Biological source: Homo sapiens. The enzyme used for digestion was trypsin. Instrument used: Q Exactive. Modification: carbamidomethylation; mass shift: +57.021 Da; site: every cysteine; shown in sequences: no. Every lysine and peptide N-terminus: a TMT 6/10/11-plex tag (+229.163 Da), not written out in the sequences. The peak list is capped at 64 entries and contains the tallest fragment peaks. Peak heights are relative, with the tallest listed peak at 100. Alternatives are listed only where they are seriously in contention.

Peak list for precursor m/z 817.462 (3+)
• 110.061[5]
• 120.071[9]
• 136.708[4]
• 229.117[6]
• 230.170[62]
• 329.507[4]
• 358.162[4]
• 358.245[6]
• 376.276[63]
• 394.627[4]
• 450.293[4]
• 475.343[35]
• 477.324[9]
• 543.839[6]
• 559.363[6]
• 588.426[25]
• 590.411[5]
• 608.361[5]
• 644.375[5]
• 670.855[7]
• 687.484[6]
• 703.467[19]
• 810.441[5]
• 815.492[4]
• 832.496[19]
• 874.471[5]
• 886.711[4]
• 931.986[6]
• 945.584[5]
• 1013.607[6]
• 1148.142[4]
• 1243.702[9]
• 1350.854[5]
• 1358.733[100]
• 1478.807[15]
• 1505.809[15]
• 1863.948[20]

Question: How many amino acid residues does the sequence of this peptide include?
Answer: Peptide length = 15 residues.

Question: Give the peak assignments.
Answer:
y_1: 376.276
y_2: 475.343
y_3: 588.426
y_4: 703.467
y_5: 832.496
y_6: 945.584
b_2++: 358.245
b_4++: 450.293
b_5: 1013.607
b_7: 1243.702
b_8: 1358.733
b_9: 1505.809
b_11++: 874.471
b_12++: 931.986
b_8-H2O++: 670.855
a_2: 687.484
DI internal: 229.117
IED internal: 358.162
whole tag: 230.170

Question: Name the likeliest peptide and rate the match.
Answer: QKPSNTEDFIEDIVK
Reliability: 99%